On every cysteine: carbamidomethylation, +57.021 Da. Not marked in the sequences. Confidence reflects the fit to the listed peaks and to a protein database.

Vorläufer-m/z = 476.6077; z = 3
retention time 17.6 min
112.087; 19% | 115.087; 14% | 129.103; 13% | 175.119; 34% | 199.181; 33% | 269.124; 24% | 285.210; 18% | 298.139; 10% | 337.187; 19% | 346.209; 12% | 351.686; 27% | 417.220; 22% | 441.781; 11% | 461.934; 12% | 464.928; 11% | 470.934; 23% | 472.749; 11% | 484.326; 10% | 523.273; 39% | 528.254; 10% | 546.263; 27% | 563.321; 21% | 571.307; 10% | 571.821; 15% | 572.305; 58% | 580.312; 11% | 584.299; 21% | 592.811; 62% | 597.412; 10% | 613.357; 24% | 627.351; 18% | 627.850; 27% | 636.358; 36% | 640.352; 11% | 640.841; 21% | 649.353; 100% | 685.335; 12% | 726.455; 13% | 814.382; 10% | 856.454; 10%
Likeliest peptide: LLRTLERENQR (confidence 99%)
Modifications: none
Formula: C59H106N22O19
Calculated mass: 1426.8005 Da
Matched intensity: 61%
Backbone bonds with an ion: 8 of 10
Order not fixed by the main ion series: L1-R3
Peak labels:
ion	m/z
y10-NH3^2	649.353
y9-NH3^2	592.811
y8^2	523.273
y1	175.119
a2	199.181
y4	546.263
b10^2 13C	627.850
y5^2	351.686
p-NH3^3	470.934
y3	417.220
b9^2	563.321
R-NH3 immonium	112.087
b10^2	627.351
b6	726.455
y5-NH3	685.335
b7^2	441.781
y7^2	472.749
y6-NH3	814.382
b5	597.412
b4	484.326
y4-H2O	528.254

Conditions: Experimental condition: run type: standard. Note that fragmentation was by HCD. Source: synthetic peptides.